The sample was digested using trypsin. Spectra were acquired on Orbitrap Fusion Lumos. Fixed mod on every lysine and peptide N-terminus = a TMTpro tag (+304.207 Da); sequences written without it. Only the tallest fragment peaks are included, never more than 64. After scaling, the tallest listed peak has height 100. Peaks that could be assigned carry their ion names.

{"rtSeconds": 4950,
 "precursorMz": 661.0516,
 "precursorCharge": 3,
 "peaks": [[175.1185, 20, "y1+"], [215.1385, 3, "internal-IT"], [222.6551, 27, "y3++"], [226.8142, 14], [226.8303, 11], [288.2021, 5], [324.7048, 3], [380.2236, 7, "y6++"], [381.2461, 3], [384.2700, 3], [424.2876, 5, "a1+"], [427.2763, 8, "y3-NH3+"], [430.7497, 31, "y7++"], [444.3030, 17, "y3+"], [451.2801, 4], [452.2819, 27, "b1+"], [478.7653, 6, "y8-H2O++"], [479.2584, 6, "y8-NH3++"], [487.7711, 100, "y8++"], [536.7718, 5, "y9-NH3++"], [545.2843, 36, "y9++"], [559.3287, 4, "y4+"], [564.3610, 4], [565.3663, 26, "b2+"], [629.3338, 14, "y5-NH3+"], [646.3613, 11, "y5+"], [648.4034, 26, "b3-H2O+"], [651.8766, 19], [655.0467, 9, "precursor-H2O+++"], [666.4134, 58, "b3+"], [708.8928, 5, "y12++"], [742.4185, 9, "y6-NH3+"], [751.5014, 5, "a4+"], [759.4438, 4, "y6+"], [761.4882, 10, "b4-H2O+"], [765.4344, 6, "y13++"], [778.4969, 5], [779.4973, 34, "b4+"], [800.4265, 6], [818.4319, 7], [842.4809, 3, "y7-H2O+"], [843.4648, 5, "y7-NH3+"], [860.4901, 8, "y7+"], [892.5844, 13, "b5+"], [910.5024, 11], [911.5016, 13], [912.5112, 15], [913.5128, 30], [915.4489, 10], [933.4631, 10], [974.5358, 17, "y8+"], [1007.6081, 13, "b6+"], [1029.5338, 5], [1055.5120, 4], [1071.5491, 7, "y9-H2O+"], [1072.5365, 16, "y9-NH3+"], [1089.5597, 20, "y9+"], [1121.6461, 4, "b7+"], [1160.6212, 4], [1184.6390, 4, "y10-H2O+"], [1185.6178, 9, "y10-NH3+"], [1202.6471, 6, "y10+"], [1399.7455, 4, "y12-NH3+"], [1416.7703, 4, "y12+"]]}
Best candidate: FITIIN[Deamidated]NTLSDIRR (very high, 99%)
Mods: deamidation on N6
Elemental formula: C82[13C]7H150N22[15N]2O26
Theoretical neutral mass: 1980.1329 Da
Share of listed intensity explained: 78%
Bond coverage: 12 of 13
Precursor neutral mass: 1980.133 Da
Stretches of unproven order: I12-R13